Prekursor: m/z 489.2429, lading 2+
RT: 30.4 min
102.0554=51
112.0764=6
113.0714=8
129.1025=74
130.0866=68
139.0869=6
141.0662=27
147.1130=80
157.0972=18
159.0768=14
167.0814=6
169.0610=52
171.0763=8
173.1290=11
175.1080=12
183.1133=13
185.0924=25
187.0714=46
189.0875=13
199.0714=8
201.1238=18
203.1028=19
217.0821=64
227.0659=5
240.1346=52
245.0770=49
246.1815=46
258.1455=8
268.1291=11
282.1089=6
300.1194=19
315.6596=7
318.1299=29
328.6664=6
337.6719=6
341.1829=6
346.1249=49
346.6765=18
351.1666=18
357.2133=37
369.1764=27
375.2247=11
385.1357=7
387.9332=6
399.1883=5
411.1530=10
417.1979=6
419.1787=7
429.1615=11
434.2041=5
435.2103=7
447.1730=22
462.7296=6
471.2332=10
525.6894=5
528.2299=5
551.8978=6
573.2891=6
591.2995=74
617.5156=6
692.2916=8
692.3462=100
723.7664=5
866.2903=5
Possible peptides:
#1 EGVTTDEVK, probability 0.99
Formula: C40H68N10O18
Calculated mass: 976.4713 Da
Precursor error: -0.1 ppm
Share of listed intensity explained: 80%
Bond coverage: 6 of 8
Organism: Brugia malayi
Stretches of unproven order: E1-G2, T5-D6
Explained peaks:
| m/z | ion |
|---|---|
| 102.0554 | a1 |
| 129.1025 | y1-H2O |
| 130.0866 | y1-NH3 |
| 147.1130 | y1 |
| 157.0972 | int(GV) |
| 159.0768 | a2 |
| 169.0610 | b2-H2O |
| 173.1290 | int(VT-CO) |
| 175.1080 | int(TT-CO) |
| 183.1133 | int(VT-H2O) |
| 185.0924 | int(TT-H2O) |
| 187.0714 | b2 |
| 189.0875 | int(TD-CO) |
| 199.0714 | int(TD-H2O) |
| 201.1238 | int(VT) |
| 203.1028 | int(TT) |
| 217.0821 | int(TD) |
| 227.0659 | int(DE-H2O) |
| 245.0770 | int(DE) |
| 246.1815 | y2 |
| 258.1455 | a3 |
| 268.1291 | b3-H2O |
| 300.1194 | int(TTD-H2O) |
| 318.1299 | int(TTD) |
| 337.6719 | y6-H2O++ |
| 346.1249 | int(TDE) |
| 346.6765 | y6++ |
| 357.2133 | y3-H2O |
| 369.1764 | b4-H2O |
| 375.2247 | y3 |
| 417.1979 | int(VTTD) |
| 447.1730 | int(TTDE) |
| 573.2891 | y5-H2O |
| 591.2995 | y5 |
| 692.3462 | y6 |

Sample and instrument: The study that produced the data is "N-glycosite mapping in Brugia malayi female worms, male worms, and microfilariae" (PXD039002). The sample material stems from Brugia malayi. The proteins were cleaved with trypsin. The instrument was Q Exactive.